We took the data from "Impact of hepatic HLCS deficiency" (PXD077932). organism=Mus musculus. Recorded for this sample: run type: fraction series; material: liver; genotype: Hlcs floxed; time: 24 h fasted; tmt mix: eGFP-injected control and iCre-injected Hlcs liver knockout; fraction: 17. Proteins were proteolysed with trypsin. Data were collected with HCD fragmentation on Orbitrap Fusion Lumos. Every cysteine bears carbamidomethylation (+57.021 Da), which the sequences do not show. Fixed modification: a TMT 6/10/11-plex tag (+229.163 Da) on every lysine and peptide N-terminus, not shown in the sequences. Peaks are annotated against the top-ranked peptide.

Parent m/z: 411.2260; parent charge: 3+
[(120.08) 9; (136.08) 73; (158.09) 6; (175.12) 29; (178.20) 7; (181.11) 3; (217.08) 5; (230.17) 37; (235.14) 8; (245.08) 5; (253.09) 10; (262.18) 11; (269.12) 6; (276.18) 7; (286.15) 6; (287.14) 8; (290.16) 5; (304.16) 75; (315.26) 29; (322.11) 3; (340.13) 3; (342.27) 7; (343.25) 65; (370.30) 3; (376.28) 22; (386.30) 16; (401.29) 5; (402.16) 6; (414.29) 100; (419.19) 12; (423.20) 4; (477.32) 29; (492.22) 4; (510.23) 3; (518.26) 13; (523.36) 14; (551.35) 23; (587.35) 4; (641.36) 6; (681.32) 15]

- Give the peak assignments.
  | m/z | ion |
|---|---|
| 175.12 | y1 |
| 304.16 | y2 |
| 419.19 | y3 |
| 518.26 | y4 |
| 681.32 | y5 |
| 343.25 | b1 |
| 414.29 | b2 |
| 551.35 | b3 |
| 276.18 | b3++ |
| 158.09 | y1-NH3 |
| 286.15 | y2-H2O |
| 287.14 | y2-NH3 |
| 402.16 | y3-NH3 |
| 315.26 | a1 |
| 386.30 | a2 |
| 523.36 | a3 |
| 217.08 | int(DE-CO) |
| 245.08 | int(DE) |
| 136.08 | Y immonium |
| 230.17 | tag ion |

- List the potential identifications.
  IAHYVDER
Match confidence: high